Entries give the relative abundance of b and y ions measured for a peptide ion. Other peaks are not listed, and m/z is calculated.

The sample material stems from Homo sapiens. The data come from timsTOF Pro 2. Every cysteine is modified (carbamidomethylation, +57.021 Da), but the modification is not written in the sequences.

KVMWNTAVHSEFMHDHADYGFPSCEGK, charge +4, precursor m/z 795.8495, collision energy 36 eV
- 339.150;0.55 y6++
- 359.211;0.38 b3
- 412.684;0.35 y7++
- 416.213;0.58 b7++
- 465.747;0.08 b8++
- 493.208;0.34 y4
- 534.276;0.48 b9++
- 545.290;0.21 b4
- 580.240;0.55 y5
- 580.240;0.25 y10++
- 642.314;0.71 b11++
- 677.292;1.00 y6
- 684.288;0.43 y12++
- 715.848;0.23 b12++
- 741.801;0.46 y13++
- 760.381;0.19 b6
- 810.331;0.21 y14++
- 824.361;0.18 y7
- 831.418;0.34 b7
- 849.898;0.41 b14++
- 881.382;0.27 y8
- 907.411;0.33 b15++
- 930.487;0.44 b8
- 949.385;0.27 y16++
- 975.941;0.65 b16++
- 1013.907;0.37 y17++
- 1044.446;0.32 y9
- 1057.423;0.38 y18++
- 1125.952;0.40 y19++
- 1159.472;0.25 y10
- 1175.486;0.43 y20++
- 1179.015;0.28 b20++
- 1230.510;0.27 y11
- 1252.549;0.26 b21++
- 1261.529;0.27 y22++
- 1367.568;0.14 y12
- 1411.590;0.33 y24++
- 1482.595;0.18 y13
- 1561.729;0.19 b13

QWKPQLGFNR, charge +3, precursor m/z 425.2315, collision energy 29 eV
- 289.162;0.21 y2
- 416.227;0.33 y7++
- 436.230;0.30 y3
- 493.252;1.00 y4
- 540.293;0.29 b4
- 606.336;0.37 y5
- 734.394;0.23 y6
- 831.447;0.33 y7

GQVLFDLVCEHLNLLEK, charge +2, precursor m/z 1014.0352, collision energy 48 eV
- 276.155;0.70 y2
- 285.156;0.84 b3
- 389.239;0.40 y3
- 398.240;0.75 b4
- 502.324;0.67 y4
- 616.366;0.84 y5
- 660.335;0.52 b6
- 729.451;0.40 y6
- 773.419;0.59 b7
- 866.509;0.74 y7
- 872.488;0.49 b8
- 995.552;0.63 y8
- 1032.518;0.38 b9
- 1155.583;1.00 y9
- 1161.561;0.53 b10
- 1254.651;0.34 y10
- 1298.620;0.46 b11
- 1367.735;0.20 y11
- 1629.830;0.47 y13

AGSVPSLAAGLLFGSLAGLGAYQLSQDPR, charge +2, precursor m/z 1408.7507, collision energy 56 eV
- 272.172;0.78 y2
- 602.289;0.95 y5
- 612.335;0.93 b7
- 683.372;1.00 b8
- 715.373;0.74 y6
- 754.409;0.76 b9
- 843.432;0.91 y7
- 924.515;0.63 b11
- 1037.599;0.73 b12
- 1134.554;0.61 y10
- 1184.667;0.54 b13
- 1304.659;0.62 y12
- 1375.696;0.99 y13
- 1488.781;0.78 y14

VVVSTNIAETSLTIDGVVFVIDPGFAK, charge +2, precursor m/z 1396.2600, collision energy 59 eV
- 298.213;0.44 b3
- 519.293;0.71 y5
- 600.335;0.71 b6
- 634.320;0.53 y6
- 713.419;0.90 b7
- 747.404;1.00 y7
- 784.456;0.07 b8
- 846.472;0.31 y8
- 913.499;0.57 b9
- 993.540;0.36 y9
- 1014.547;0.26 b10
- 1092.609;0.43 y10
- 1214.663;0.34 b12
- 1363.726;0.29 y13
- 1476.810;0.30 y14
- 1577.857;0.20 y15

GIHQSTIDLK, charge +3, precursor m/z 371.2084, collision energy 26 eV
- 260.197;0.25 y2
- 308.172;0.21 b3
- 375.224;1.00 y3
- 436.230;0.19 b4
- 471.256;0.24 y8++
- 488.308;0.34 y4
- 523.262;0.26 b5
- 589.356;0.33 y5
- 624.310;0.59 b6

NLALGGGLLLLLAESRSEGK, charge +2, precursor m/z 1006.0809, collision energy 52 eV
- 526.298;1.00 b6
- 576.310;0.68 y5
- 583.320;0.59 b7
- 663.342;0.55 y6
- 809.488;0.56 b9
- 922.572;0.52 b10
- 976.506;0.59 y9
- 1089.590;0.37 y10
- 1202.674;0.56 y11
- 1315.758;0.36 y12

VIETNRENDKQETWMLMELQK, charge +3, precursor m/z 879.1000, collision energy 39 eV
- 388.255;0.94 y3
- 517.298;0.41 y4
- 600.304;0.52 b10++
- 648.339;0.70 y5
- 664.334;1.00 b11++
- 728.855;0.60 b12++
- 761.423;0.16 y6
- 779.379;0.59 b13++
- 872.418;0.79 b14++
- 892.463;0.07 y7
- 956.480;0.66 b8
- 994.481;0.50 b16++
- 1071.506;0.27 b9
- 1124.522;0.41 b18++
- 1147.549;0.35 y18++
- 1199.601;0.33 b10
- 1212.070;0.26 y19++
- 1245.094;0.50 b20++
- 1308.633;0.28 y10
- 1436.691;0.30 y11

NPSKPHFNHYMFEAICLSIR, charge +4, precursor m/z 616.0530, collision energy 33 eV
- 324.679;0.31 y5++
- 375.235;0.66 y3
- 488.319;0.29 y4
- 524.283;0.22 b5
- 530.260;0.34 b9++
- 611.791;0.42 b10++
- 648.350;1.00 y5
- 661.342;0.20 b6
- 750.846;0.36 b12++
- 761.434;0.27 y6
- 808.410;0.03 b7
- 815.367;0.72 b13++
- 832.471;0.15 y7
- 850.886;0.14 b14++
- 907.428;0.17 b15++
- 922.453;0.29 b8
- 961.514;0.40 y8
- 987.443;0.27 b16++
- 1059.512;0.15 b9
- 1108.582;0.38 y9

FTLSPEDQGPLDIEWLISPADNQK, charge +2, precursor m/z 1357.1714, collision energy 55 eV
- 672.331;0.52 y6
- 759.363;1.00 y7
- 790.362;0.52 b7
- 872.447;0.28 y8
- 975.442;0.15 b9

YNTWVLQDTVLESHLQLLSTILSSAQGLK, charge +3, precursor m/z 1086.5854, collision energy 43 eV
- 379.161;0.41 b3
- 445.277;0.48 y4
- 565.241;0.90 b4
- 603.346;0.77 y6
- 664.309;0.73 b5
- 690.378;0.85 y7
- 729.930;0.21 y14++
- 777.393;0.82 b6
- 803.462;0.53 y8
- 898.517;0.92 y17++
- 900.452;0.96 b15++
- 905.452;0.19 b7
- 916.546;0.66 y9
- 963.039;0.49 y18++
- 964.481;0.50 b16++
- 1017.594;0.47 y10
- 1020.479;0.64 b8
- 1021.023;0.59 b17++
- 1069.115;0.82 y20++
- 1077.565;0.38 b18++
- 1104.626;0.25 y11
- 1119.639;0.62 y21++
- 1121.526;0.38 b9
- 1171.605;0.57 b20++
- 1177.152;1.00 y22++
- 1217.710;0.56 y12
- 1241.182;0.44 y23++
- 1284.689;0.53 b22++
- 1297.724;0.76 y24++
- 1328.205;1.00 b23++
- 1347.258;0.40 y25++
- 1440.297;0.90 y26++

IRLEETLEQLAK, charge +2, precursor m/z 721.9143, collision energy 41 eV
- 331.234;0.33 y3
- 459.293;0.29 y4
- 512.319;0.41 b4
- 588.335;0.26 y5
- 641.362;0.64 b5
- 701.419;0.40 y6
- 742.409;0.56 b6
- 802.467;0.62 y7
- 855.493;0.98 b7
- 931.509;0.17 y8
- 984.536;0.87 b8
- 1060.552;0.30 y9
- 1112.595;1.00 b9
- 1173.636;0.20 y10
- 1225.679;0.72 b10
- 1296.716;0.34 b11